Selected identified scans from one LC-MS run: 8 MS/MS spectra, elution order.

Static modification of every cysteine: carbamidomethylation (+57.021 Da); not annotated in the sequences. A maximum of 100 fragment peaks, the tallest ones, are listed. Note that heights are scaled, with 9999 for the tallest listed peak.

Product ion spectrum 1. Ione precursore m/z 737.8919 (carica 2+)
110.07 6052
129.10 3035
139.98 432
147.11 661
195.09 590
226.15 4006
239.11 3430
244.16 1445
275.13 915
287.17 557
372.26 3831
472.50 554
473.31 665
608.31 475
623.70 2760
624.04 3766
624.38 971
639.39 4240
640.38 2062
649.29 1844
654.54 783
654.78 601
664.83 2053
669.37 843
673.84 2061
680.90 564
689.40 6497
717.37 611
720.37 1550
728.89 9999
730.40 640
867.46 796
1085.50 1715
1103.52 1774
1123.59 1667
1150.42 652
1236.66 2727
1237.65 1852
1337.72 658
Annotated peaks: 147.11 is y1, 372.26 is y3, 473.31 is y4, 730.40 is y6, 867.46 is y7, 1123.59 is y9, 1236.66 is y10, 1337.72 is y11, 669.37 is y11++, 239.11 is b2, 608.31 is b5, 1103.52 is b9, 664.83 is b11++, 129.10 is y1-H2O, 1085.50 is b9-H2O, 728.89 is precursor-H2O++, 226.15 is int PK, 110.07 is imm H
Peptide candidates:
1) HTLQQHQETPKK - 0.99
Modifications: none
Molecular formula: C63H103N21O20

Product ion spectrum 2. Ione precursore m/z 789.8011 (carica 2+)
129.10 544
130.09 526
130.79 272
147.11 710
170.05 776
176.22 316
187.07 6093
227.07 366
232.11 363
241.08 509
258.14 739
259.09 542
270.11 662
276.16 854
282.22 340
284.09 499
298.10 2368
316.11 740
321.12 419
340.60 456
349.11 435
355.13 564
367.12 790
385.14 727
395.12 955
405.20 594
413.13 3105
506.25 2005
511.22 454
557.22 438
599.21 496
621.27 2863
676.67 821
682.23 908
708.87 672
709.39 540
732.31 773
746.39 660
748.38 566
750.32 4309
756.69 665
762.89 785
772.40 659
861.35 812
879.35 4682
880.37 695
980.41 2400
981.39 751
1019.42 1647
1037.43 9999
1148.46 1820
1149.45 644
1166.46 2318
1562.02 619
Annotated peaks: 147.11 is y1, 276.16 is y2, 405.20 is y3, 506.25 is y4, 621.27 is y5, 750.32 is y6, 879.35 is y7, 980.41 is y8, 1037.43 is y9, 1166.46 is y10, 227.07 is b2, 284.09 is b3, 413.13 is b4, 129.10 is y1-H2O, 130.09 is y1-NH3, 258.14 is y2-H2O, 732.31 is y6-H2O, 861.35 is y7-H2O, 1019.42 is y9-H2O, 1148.46 is y10-H2O, 1149.45 is y10-NH3, 395.12 is b4-H2O, 682.23 is b7-H2O, 385.14 is a4, 187.07 is int GE, 241.08 is int EE-H2O, 259.09 is int EE, 298.10 is int GEE-H2O, 316.11 is int GEE
Peptide candidates:
1) [Gln->pyro-Glu]-QDGEEGTEEDTEEK - 0.99
Modifications: cyclisation to pyroglutamate on the N-terminus
Molecular formula: C61H91N15O34

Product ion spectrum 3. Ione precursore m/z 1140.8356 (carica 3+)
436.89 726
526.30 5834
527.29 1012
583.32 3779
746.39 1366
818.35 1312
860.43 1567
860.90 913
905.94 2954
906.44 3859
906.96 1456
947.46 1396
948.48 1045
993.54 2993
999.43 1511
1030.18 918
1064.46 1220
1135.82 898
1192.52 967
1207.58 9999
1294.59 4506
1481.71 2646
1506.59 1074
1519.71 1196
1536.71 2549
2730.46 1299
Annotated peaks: 526.30 is y5, 583.32 is y6, 746.39 is y7, 860.43 is y8, 947.46 is y9, 1207.58 is y11, 1294.59 is y12, 1536.71 is y14, 1064.46 is b10, 1192.52 is b11, 999.43 is b18++, 1519.71 is y14-NH3
Peptide candidates:
1) PSYGSGYQSHQGQQQSYNQSPYSNYGPPQGK with an M+1 precursor - 0.85
2) other - 0.15
Modifications: none
Molecular formula: C148H207N43O52

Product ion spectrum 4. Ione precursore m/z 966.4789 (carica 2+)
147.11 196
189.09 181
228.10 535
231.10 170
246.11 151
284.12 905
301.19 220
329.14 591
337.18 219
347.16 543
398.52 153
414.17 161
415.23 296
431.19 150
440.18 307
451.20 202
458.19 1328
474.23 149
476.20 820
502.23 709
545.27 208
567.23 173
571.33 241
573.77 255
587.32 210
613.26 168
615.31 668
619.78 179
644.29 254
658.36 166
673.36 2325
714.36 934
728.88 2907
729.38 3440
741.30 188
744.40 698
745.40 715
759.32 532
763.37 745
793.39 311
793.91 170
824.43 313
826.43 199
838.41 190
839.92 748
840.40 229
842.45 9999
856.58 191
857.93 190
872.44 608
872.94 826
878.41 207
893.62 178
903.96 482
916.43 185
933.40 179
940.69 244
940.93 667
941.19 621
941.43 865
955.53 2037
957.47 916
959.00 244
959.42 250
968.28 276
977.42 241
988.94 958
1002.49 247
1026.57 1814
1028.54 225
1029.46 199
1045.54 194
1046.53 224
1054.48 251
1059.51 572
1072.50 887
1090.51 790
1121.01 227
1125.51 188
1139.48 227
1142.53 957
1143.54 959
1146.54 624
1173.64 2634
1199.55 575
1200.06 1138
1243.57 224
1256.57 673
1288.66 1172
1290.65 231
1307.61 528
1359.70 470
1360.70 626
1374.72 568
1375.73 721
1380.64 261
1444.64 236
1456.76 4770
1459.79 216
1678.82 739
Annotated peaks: 147.11 is y1, 301.19 is y3, 415.23 is y5, 571.33 is y6, 658.36 is y7, 745.40 is y8, 842.45 is y9, 955.53 is y10, 1026.57 is y11, 1173.64 is y12, 587.32 is y12++, 1288.66 is y13, 1359.70 is y14, 1456.76 is y15, 728.88 is y15++, 793.39 is y16++, 872.44 is y18++, 189.09 is b2, 246.11 is b3, 347.16 is b4, 476.20 is b5, 644.29 is b7, 759.32 is b8, 977.42 is b10, 1090.51 is b11, 824.43 is y9-H2O, 228.10 is b3-H2O, 329.14 is b4-H2O, 458.19 is b5-H2O, 741.30 is b8-H2O, 959.42 is b10-H2O, 1072.50 is b11-H2O, 1256.57 is b13-H2O, 957.47 is precursor-H2O++, 231.10 is int TE, 284.12 is int PAD, 431.19 is int PADF, 502.23 is int PADFA, 615.31 is int PADFAL, 729.38 is y15++ iso1, 872.94 is y18++ iso1, 1360.70 is y14 iso1
Peptide candidates:
1) TSGTEPADFALPSSRGGPGK - 0.99
Modifications: none
Molecular formula: C82H130N24O30

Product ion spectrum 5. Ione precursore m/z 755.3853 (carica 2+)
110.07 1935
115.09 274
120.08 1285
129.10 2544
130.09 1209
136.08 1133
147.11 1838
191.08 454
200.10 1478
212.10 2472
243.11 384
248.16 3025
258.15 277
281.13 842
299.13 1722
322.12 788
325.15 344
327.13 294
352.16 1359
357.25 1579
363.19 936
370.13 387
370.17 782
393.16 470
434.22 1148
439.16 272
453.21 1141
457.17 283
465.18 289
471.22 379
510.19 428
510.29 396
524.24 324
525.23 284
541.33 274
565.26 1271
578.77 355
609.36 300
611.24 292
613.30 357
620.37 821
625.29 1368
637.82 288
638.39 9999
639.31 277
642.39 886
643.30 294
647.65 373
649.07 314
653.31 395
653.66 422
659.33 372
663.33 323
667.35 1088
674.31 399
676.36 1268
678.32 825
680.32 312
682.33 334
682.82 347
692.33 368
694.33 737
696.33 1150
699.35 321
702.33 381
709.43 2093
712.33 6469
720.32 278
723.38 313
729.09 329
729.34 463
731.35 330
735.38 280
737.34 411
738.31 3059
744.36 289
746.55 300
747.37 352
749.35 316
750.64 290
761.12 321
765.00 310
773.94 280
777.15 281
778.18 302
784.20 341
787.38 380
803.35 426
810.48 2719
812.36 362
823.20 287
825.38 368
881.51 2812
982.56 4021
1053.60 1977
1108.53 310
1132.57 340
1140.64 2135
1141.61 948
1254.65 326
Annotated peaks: 147.11 is y1, 357.25 is y3, 541.33 is y5, 638.39 is y6, 709.43 is y7, 810.48 is y8, 881.51 is y9, 982.56 is y10, 1053.60 is y11, 1140.64 is y12, 676.36 is y14++, 370.13 is b3, 457.17 is b4, 129.10 is y1-H2O, 130.09 is y1-NH3, 620.37 is y6-H2O, 667.35 is y14-H2O++, 439.16 is b4-H2O, 510.19 is b5-H2O, 611.24 is b6-H2O, 281.13 is int PNS-H2O, 299.13 is int PNS, 370.17 is int PNSA
Peptide candidates:
1) [Carbamyl]-DPNSATATAPPSPLK - 0.99
Modifications: carbamylation on the N-terminus
Molecular formula: C64H104N18O24

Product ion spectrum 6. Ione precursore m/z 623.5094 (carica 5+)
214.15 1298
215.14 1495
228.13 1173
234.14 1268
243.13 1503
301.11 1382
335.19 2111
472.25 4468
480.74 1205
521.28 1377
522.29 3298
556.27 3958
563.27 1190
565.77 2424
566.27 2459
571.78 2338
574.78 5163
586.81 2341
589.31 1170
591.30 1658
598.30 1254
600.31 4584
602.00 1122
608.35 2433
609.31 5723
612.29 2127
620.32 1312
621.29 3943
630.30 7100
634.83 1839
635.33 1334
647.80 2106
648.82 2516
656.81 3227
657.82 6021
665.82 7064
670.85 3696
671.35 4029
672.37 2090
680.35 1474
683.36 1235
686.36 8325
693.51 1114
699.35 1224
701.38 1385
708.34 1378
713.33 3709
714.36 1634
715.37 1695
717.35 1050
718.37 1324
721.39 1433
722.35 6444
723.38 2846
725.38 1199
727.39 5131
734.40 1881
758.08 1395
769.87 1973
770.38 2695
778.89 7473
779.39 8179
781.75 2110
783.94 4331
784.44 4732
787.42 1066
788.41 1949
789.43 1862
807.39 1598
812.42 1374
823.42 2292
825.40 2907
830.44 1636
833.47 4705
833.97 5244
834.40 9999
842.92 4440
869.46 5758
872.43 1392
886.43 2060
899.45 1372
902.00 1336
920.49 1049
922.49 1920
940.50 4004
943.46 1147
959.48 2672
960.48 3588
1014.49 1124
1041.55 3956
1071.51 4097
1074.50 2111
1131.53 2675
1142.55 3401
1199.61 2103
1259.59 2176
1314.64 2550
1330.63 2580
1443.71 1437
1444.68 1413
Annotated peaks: 234.14 is y2, 335.19 is y3, 472.25 is y4, 609.31 is y5, 869.46 is y7, 940.50 is y8, 1041.55 is y9, 521.28 is y9++, 1199.61 is y11, 600.31 is y11++, 1314.64 is y12, 657.82 is y12++, 722.35 is y13++, 778.89 is y14++, 842.92 is y15++, 1142.55 is y21++, 717.35 is b7, 830.44 is b8, 959.48 is b9, 1074.50 is b10, 1131.53 is b11, 566.27 is b11++, 1259.59 is b12, 630.30 is b12++, 1330.63 is b13, 665.82 is b13++, 591.30 is y5-H2O, 922.49 is y8-H2O, 648.82 is y12-H2O++, 713.33 is y13-H2O++, 834.40 is y15-NH3++, 699.35 is b7-H2O, 812.42 is b8-H2O, 621.29 is b12-H2O++, 656.81 is b13-H2O++, 770.38 is b15-H2O++, 215.14 is int LE-CO, 228.13 is int VQ, 243.13 is int LE, 301.11 is int DGQ, 779.39 is y14++ iso1
Peptide candidates:
1) STGDSLRLEDGQAVQLEDGTTAFIHHTSK - 0.99
Modifications: none
Molecular formula: C131H209N39O49

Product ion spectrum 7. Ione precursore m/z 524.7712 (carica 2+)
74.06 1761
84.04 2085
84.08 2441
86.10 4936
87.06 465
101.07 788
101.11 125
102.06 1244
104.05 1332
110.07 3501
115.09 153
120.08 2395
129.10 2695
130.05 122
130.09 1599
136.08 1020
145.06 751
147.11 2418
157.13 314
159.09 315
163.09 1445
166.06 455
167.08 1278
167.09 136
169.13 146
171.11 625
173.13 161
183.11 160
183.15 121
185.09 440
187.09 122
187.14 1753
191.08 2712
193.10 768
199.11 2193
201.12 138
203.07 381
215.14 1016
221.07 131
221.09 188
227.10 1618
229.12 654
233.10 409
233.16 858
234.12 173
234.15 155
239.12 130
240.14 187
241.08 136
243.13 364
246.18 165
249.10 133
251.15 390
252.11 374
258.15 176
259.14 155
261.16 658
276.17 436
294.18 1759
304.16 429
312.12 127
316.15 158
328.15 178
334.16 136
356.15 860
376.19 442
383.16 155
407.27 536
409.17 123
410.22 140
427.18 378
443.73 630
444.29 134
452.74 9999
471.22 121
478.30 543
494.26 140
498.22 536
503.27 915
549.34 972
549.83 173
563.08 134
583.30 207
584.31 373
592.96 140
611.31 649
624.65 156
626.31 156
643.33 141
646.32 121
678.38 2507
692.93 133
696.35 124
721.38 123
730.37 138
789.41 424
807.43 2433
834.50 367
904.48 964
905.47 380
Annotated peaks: 147.11 is y1, 294.18 is y2, 407.27 is y3, 478.30 is y4, 549.34 is y5, 678.38 is y6, 807.43 is y7, 904.48 is y8, 452.74 is y8++, 145.06 is b1, 129.10 is y1-H2O, 130.09 is y1-NH3, 276.17 is y2-H2O, 443.73 is y8-H2O++, 199.11 is int PE-CO, 227.10 is int PE, 356.15 is int PEE, 427.18 is int PEEA, 498.22 is int PEEAA, 611.31 is int PEEAAL, 74.06 is imm T, 84.04 is imm E-H2O, 84.08 is imm K-NH3, 86.10 is imm L/I, 101.11 is imm K, 102.06 is imm E, 120.08 is imm F
Peptide candidates:
1) [Carbamyl]-TPEEAALFK - 0.99
Modifications: carbamylation on the N-terminus
Molecular formula: C47H73N11O16

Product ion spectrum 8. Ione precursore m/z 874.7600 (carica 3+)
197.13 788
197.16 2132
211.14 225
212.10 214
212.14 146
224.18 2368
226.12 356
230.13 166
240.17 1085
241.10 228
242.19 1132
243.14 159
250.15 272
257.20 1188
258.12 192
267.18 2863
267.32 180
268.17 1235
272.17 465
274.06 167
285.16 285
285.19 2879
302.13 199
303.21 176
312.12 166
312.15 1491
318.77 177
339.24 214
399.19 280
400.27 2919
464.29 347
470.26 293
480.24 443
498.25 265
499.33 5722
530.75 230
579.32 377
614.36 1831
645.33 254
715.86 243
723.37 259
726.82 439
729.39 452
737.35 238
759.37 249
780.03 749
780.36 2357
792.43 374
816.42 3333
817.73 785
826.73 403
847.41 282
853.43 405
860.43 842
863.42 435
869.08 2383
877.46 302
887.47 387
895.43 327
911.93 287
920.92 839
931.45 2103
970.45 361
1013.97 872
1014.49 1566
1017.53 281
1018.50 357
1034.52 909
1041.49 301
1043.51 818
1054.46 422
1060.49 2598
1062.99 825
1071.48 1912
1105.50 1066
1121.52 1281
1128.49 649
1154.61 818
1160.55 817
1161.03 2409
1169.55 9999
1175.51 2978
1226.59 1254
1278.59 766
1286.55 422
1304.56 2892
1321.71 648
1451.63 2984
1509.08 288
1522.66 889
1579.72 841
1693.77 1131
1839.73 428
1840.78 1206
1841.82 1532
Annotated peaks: 303.21 is y2, 400.27 is y3, 499.33 is y4, 614.36 is y5, 729.39 is y6, 816.42 is y7, 931.45 is y8, 1060.49 is y9, 530.75 is y9++, 1175.51 is y10, 1304.56 is y11, 1451.63 is y12, 1579.72 is y13, 1693.77 is y14, 920.92 is y15++, 970.45 is y16++, 1013.97 is y17++, 1071.48 is y18++, 1169.55 is y20++, 780.03 is y20+++, 817.73 is y21+++, 285.19 is b2, 1160.55 is b20++, 1286.55 is y11-H2O, 911.93 is y15-H2O++, 1161.03 is y20-NH3++, 267.18 is b2-H2O, 268.17 is b2-NH3, 464.29 is b4-NH3, 579.32 is b5-NH3, 1154.61 is b10-NH3, 715.86 is b12-NH3++, 895.43 is b15-NH3++, 257.20 is a2, 869.08 is precursor-NH3+++, 197.13 is int PV, 211.14 is int LP, 243.14 is int NK, 302.13 is int VDS, 312.15 is int PVD, 399.19 is int PVDS, 498.25 is int PVDSV, 645.33 is int PVDSVF
Peptide candidates:
1) [Carbamyl]-KLPVDSVFNKFEDEDSDDVPRK - 0.99
Modifications: carbamylation on the N-terminus
Molecular formula: C114H176N30O41

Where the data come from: The sample derives from Homo sapiens. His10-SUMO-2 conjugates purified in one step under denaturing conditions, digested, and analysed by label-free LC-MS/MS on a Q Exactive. Peptides were produced with trypsin as the protease. Fragmentation used: HCD.